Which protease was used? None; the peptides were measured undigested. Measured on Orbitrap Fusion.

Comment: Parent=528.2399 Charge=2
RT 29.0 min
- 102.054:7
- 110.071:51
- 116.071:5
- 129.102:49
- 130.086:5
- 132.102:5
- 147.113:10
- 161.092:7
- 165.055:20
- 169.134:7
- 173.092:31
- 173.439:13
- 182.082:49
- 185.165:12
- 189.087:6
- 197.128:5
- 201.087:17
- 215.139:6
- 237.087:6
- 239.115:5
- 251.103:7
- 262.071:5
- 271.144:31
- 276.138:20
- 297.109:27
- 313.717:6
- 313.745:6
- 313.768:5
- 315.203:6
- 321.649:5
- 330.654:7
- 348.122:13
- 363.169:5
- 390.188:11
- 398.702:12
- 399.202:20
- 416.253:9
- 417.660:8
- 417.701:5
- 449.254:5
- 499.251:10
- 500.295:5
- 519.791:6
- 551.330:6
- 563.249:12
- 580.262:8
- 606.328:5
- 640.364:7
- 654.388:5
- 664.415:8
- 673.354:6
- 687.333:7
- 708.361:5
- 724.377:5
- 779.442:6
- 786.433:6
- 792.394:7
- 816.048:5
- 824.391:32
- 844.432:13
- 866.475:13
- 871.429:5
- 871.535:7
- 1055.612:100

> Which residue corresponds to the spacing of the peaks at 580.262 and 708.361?
A gap of 128.099 fits lysine (K), residue mass 128.095.

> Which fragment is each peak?
y1 = 182.082, y2 = 297.109, y5 = 580.262, y6 = 708.361, b2 = 201.087, b3 = 348.122, b5 = 563.249, b6^2 = 330.654, b5-CH4SO = 499.251, b6-H2O^2 = 321.649, a2 = 173.092, int M[Oxidation]KS = 363.169, imm(E) = 102.054

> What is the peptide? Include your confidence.
AEM[Oxidation]KSPVDY
Match confidence: very high
Next best: nothing close

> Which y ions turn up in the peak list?
y1, y2, y5 and y6.

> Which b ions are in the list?
b2, b3, b5 and b6.